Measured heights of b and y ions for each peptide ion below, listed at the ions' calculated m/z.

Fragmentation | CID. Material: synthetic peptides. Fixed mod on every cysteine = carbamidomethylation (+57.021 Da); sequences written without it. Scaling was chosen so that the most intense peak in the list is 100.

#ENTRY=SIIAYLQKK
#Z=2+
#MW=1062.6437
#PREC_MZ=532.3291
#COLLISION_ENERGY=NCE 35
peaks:
201.123[20] b2, 275.208[3] y2,
314.207[14] b3, 340.211[2] y5 2+,
375.729[3] y6 2+, 385.245[9] b4,
403.266[5] y3, 432.271[100] y7 2+,
488.813[5] y8 2+, 516.350[13] y4,
548.308[3] b5, 661.392[5] b6,
679.414[33] y5, 750.451[55] y6,
789.451[1] b7, 863.535[48] y7,
917.545[2] b8
//

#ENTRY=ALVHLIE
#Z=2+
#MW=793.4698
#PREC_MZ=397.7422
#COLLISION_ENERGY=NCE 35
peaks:
148.060[44] y1, 185.128[11] b2,
261.145[3] y2, 284.197[1] b3,
324.216[10] b6 2+, 362.224[2] y6 2+,
374.229[8] y3, 421.256[1] b4,
511.287[3] y4, 534.340[8] b5,
610.356[32] y5, 647.424[100] b6
//

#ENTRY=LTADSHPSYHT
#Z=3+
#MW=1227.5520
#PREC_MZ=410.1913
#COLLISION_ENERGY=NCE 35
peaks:
215.139[17] b2, 302.640[8] y5 2+,
313.151[2] b6 2+, 371.169[2] y6 2+,
401.203[7] b4, 414.685[7] y7 2+,
472.199[5] y8 2+, 507.220[1] y4,
507.717[100] y9 2+, 555.254[5] b10 2+,
558.241[30] y10 2+, 604.273[7] y5,
625.294[1] b6
//

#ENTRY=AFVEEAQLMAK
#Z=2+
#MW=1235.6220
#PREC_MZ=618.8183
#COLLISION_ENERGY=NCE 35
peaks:
218.150[19] y2, 219.113[30] b2,
318.181[22] b3, 349.190[29] y3,
447.224[16] b4, 462.274[36] y4,
509.766[68] y9 2+, 576.266[24] b5,
583.300[10] y10 2+, 590.333[31] y5,
647.304[20] b6, 661.370[41] y6,
775.362[26] b7, 790.413[49] y7,
888.446[36] b8, 919.455[100] y8,
1018.524[72] y9, 1019.487[86] b9,
1090.524[28] b10
//

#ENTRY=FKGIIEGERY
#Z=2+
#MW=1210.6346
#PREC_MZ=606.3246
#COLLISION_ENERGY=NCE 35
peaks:
182.081[3] y1, 276.171[20] b2,
327.148[14] y5 2+, 333.192[3] b3,
338.182[5] y2, 440.232[3] y7 2+,
446.276[13] b4, 467.225[2] y3,
515.788[18] b9 2+, 524.246[25] y4,
532.790[22] y9 2+, 559.360[12] b5,
653.289[30] y5, 688.403[9] b6,
766.373[59] y6, 874.467[2] b8,
879.457[8] y7, 936.479[100] y8,
1030.568[10] b9
//

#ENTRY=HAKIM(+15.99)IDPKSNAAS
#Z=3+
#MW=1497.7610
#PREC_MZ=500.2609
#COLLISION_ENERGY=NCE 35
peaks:
177.087[3] y2, 209.103[5] b2,
299.163[13] b5 2+, 337.198[3] b3,
355.705[7] b6 2+, 413.218[100] b7 2+,
450.282[42] b4, 461.744[2] b8 2+,
525.792[50] b9 2+, 569.308[22] b10 2+,
597.318[10] b5, 626.329[8] b11 2+,
645.840[5] y12 2+, 661.848[33] b12 2+,
674.347[55] y7, 681.358[15] y13 2+,
697.366[68] b13 2+, 710.402[5] b6,
789.374[3] y8, 825.429[28] b7,
902.458[2] y9
//

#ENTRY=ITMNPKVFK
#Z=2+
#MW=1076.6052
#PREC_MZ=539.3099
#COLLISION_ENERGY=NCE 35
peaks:
215.139[18] b2, 294.181[12] y2,
366.724[3] y6 2+, 393.250[7] y3,
432.244[65] y7 2+, 460.222[15] b4,
466.257[2] b8 2+, 482.768[96] y8 2+,
521.345[12] y4, 618.397[60] y5,
685.370[5] b6, 732.440[51] y6,
784.439[19] b7, 863.481[100] y7,
931.507[27] b8, 964.528[22] y8
//

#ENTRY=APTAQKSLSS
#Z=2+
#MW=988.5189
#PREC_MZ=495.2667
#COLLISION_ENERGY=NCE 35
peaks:
169.097[12] b2, 193.082[23] y2,
270.145[14] b3, 306.166[2] y3,
325.179[4] y6 2+, 341.182[17] b4,
342.687[1] b7 2+, 360.698[7] y7 2+,
393.198[18] y4, 399.229[6] b8 2+,
411.222[20] y8 2+, 442.745[23] b9 2+,
459.748[100] y9 2+, 469.241[33] b5,
521.293[22] y5, 597.336[10] b6,
649.352[44] y6, 684.367[9] b7,
720.389[28] y7, 797.452[46] b8,
821.436[38] y8, 884.484[8] b9
//